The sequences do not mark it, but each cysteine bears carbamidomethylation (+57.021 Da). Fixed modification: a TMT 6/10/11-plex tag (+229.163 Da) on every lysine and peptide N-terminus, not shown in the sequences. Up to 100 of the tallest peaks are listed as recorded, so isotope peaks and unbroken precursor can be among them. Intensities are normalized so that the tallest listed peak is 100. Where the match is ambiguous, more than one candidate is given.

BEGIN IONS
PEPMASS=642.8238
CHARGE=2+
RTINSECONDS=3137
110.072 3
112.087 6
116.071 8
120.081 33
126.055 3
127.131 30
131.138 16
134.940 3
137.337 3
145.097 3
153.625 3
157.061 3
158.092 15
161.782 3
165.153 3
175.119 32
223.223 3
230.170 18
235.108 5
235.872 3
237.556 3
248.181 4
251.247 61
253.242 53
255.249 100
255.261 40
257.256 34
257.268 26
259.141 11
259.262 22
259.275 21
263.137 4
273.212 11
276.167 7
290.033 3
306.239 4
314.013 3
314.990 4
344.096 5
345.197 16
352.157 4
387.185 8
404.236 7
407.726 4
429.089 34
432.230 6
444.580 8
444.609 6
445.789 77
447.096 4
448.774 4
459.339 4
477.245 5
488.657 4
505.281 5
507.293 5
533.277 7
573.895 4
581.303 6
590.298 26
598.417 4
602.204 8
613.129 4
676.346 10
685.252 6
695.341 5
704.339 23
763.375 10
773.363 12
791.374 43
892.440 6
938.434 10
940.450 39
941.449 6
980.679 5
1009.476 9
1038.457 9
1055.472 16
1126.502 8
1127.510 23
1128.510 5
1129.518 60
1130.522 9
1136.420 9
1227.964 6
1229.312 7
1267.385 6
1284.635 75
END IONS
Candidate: DSTGNSFATR
Estimated confidence: confident
Alternative assignments: nothing close
Modified residues: only the fixed ones
Theoretical neutral mass: 1283.6309 Da
Error: +1.7 ppm
Share of listed intensity explained: 38%
Bonds covered: 9 of 9
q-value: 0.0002
Residues the ladder does not order: none
Fragment assignments: 112.087 imm(R-17), 120.081 imm(F), 127.131 reporter ion, 131.138 reporter ion, 158.092 y1-17, 175.119 y1, 230.170 whole tag, 259.141 y2-17, 276.167 y2, 345.197 b1, 404.236 a2, 432.230 b2, 477.245 y4-17, 505.281 a3, 533.277 b3, 581.303 y5, 590.298 b4, 676.346 a5, 695.341 y6, 704.339 b5, 763.375 a6, 773.363 b6-18, 791.374 b6, 938.434 b7, 940.450 y9, 941.449 y9 iso1, 1009.476 b8, 1284.635 p

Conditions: The sample under study is from Cyprinodon variegatus. Recorded for this sample: run type: fraction series; material: liver; sex: male; TMT mix: 5 ethinyl estradiol 100 ng/L pools and 5 solvent control (DMSO) pools; time: 7 days exposure. The digest was prepared with trypsin. The mass spectrometer used for acquisition was LTQ Orbitrap Elite.